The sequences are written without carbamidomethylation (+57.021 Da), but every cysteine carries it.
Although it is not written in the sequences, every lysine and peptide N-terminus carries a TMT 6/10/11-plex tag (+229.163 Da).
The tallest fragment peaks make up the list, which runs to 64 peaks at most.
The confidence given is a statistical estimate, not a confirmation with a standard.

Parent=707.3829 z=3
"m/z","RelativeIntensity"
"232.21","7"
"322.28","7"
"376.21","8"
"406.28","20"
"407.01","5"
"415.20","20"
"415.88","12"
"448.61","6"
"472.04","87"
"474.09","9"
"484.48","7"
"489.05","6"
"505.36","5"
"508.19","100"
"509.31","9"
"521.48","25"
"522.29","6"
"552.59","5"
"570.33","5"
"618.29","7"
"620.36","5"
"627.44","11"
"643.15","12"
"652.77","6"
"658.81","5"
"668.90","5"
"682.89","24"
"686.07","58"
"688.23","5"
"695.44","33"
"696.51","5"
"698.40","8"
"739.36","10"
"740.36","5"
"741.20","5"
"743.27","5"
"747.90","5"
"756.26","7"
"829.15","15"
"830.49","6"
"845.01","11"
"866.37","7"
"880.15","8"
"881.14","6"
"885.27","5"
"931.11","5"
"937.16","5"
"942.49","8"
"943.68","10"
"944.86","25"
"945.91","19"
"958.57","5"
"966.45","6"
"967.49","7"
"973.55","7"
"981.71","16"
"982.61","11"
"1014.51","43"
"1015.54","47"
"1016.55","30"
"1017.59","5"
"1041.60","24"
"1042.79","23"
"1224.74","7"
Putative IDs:
  SFYIRPLEELPNAEGR	almost certain, 99%
Modified residues: only the fixed ones
Calculated mass: 2119.1265 Da
Precursor error: +0.2 ppm
Matched intensity: 33%
Cleavages seen: 10 of 15
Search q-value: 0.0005
Protein: small monomeric GTPase (PAPYR_2199, A0ABQ8UXY5)
Protein positions: 1438-1453
Precursor neutral mass: 2119.127 Da
Annotation: 232.21 y2, 643.15 y6, 322.28 y6(2+), 1014.51 y9, 508.19 y9(2+), 1224.74 y11, 829.15 y14(2+), 627.44 b3, 618.29 b8(2+), 682.89 b9(2+), 845.01 b12(2+), 944.86 b14(2+), 973.55 b15(2+), 415.20 y4-NH3, 739.36 b10(2+) or y7-NH3

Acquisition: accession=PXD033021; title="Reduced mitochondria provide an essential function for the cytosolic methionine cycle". Source species: Paratrimastix pyriformis. Sample details: material: cells; tmt channels: differential centrifugation subcellular fractions (LOPIT). The enzyme used for digestion was trypsin. The instrument was Orbitrap Fusion, and the fragmentation method was CID. Fragments were measured at unit resolution, so match them within 0.5 m/z.